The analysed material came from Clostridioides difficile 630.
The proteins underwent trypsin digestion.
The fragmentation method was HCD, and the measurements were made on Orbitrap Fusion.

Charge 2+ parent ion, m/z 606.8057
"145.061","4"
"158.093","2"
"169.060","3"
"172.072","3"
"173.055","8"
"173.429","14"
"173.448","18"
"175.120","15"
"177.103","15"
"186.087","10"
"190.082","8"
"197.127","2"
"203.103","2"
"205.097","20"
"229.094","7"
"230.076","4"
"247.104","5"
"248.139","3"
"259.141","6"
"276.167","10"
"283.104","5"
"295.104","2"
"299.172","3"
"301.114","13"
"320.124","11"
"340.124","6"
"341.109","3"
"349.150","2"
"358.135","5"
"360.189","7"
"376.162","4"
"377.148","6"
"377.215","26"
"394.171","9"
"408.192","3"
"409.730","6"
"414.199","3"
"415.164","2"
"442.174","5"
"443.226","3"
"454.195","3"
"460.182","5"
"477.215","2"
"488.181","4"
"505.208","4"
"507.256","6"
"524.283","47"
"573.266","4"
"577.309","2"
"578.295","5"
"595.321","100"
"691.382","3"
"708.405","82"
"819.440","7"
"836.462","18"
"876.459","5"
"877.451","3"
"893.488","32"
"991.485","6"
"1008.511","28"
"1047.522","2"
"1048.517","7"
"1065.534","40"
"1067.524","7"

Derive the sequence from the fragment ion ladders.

Neutral mass 1211.597 Da (precursor m/z 606.8057, 2+).

y ions, from the C-terminus, starting at water plus a proton (19.018):
y1 175.120: +156.102 = R
y2 276.167: +101.047 = T
y3 377.215: +101.048 = T
y4 524.283: +147.068 = F
y5 595.321: +71.038 = A
y6 708.405: +113.084 = L/I
y7 836.462: +128.057 = Q
y8 893.488: +57.026 = G
y9 1008.511: +115.023 = perhaps D
y10 1065.534: +57.023 = G
Subtract the last y ion from the whole peptide (MH+): 147.07 = F

b series | from N-terminus | start H+ (1.007):
b2 205.097: +204.090 = a mass that would fit F + G
b3 320.124: +115.027 = perhaps D
b4 377.148: +57.024 = G
b5 505.208: +128.060 = Q

What the steps support is FG[115.027]GQLAFTTR; they leave the rest open. L stands for leucine or isoleucine, which have the same mass.

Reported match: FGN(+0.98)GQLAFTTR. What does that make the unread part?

N(+0.98) accounts for the 115.027 gap (calc. 115.027).
The whole peptide comes to 1211.593 Da, against 1211.597 measured.

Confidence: 99%
Annotation: y(5) (595.321), y(6) (708.405), y(4) (524.283), y(10) (1065.534), y(8) (893.488), y(9) (1008.511), y(3) (377.215), b(2) (205.097), y(7) (836.462), a(2) (177.103), y(1) (175.120), internal-N(+0.98)GQ (301.114), b(3) (320.124), y(2) (276.167), internal-GQ (186.087), internal-GN(+0.98) (173.055), y(3)-NH3 (360.189), y(7)-NH3 (819.440), y(7)-H2O++ (409.730), y(4)-NH3 (507.256), y(2)-NH3 (259.141), b(4) (377.148), y(9)-NH3 (991.485), y(8)-NH3 (876.459), y(5)-NH3 (578.295), internal-GN(+0.98)GQ (358.135), internal-GN(+0.98)-CO (145.061), b(5) (505.208), b(5)-NH3 (488.181), internal-GN(+0.98)G (230.076), internal-GQL (299.172), y(6)-NH3 (691.382), internal-N(+0.98)GQL (414.199), internal-TT (203.103), y(10)-H2O (1047.522), y(1)-NH3 (158.093), a(4) (349.150), y(5)-H2O (577.309)